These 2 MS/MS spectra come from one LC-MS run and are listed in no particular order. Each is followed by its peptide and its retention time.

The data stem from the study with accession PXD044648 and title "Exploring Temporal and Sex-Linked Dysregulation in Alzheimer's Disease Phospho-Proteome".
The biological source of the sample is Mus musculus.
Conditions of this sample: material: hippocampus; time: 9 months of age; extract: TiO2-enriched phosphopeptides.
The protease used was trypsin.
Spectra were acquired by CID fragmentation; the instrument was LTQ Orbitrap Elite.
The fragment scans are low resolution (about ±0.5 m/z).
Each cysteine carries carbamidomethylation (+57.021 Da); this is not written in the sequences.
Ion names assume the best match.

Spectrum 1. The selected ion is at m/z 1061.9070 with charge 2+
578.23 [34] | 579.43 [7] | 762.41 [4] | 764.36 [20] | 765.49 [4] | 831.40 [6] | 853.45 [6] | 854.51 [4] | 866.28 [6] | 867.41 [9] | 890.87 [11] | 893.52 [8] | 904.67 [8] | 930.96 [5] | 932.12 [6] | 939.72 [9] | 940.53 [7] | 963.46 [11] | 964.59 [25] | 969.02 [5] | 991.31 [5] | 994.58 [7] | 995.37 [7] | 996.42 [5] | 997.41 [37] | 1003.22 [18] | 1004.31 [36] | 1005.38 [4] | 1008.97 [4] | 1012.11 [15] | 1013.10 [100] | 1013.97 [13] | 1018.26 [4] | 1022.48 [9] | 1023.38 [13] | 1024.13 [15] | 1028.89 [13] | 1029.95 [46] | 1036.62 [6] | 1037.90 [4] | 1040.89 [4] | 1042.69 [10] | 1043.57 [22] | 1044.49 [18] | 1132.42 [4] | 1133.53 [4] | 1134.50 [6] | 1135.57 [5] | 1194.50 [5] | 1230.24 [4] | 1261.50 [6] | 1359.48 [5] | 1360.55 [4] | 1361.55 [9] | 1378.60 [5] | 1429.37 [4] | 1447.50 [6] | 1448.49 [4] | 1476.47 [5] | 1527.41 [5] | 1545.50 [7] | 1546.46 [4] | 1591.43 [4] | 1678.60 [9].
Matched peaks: 578.23 y5; 764.36 y7; 893.52 y8; 1022.48 y9; 1194.50 y11; 1361.55 y12; 1476.47 y13; 1678.60 y15; 939.72 y17(2+); 762.41 b7; 1230.24 b11; 1359.48 b12; 1545.50 b14; 1378.60 y13-H3PO4; 890.87 y17-H3PO4(2+); 831.40 b8-H3PO4; 1003.22 b10-H3PO4; 1132.42 b11-H3PO4; 1261.50 b12-H3PO4; 1447.50 b14-H3PO4; 1013.10 parent-H3PO4(2+); 579.43 y5 13C; 765.49 y7 13C; 1360.55 b12 13C; 1448.49 b14-H3PO4 13C; 1546.46 b14 13C
Best candidate: MLAESDDS(ph)GDEESVSQTDK
Est. probability: 99%
Elution time: 47.0 minutes

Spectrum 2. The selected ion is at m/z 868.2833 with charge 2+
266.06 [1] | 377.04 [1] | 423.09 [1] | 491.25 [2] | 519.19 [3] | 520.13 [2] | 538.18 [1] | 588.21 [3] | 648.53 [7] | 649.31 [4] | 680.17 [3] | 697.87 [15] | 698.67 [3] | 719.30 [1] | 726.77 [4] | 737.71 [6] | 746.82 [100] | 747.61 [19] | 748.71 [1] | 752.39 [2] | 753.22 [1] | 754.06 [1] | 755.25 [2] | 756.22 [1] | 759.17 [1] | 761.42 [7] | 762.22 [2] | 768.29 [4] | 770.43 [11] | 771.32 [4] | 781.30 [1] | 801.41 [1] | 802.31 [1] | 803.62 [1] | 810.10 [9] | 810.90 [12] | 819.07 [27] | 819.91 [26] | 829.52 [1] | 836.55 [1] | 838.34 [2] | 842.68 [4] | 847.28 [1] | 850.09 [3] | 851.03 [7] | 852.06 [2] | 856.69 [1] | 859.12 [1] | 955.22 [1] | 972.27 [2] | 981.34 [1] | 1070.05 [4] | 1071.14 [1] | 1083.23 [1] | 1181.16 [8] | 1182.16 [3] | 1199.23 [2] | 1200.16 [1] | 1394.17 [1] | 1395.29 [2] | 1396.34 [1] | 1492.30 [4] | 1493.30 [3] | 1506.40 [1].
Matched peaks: 1395.29 y11; 1492.30 y12; 746.82 y12(2+); 770.43 y6-H2O; 972.27 y8-H3PO4; 1181.16 y9-H2O; 697.87 y12-H3PO4(2+); 519.19 b5-H2O; 819.07 parent-H3PO4(2+); 1182.16 y9-H2O 13C; 1396.34 y11 13C; 1493.30 y12 13C
Best candidate: ENPPVEDS(ph)S(ph)DEDDK
Est. probability: 99%
Elution time: 38.5 minutes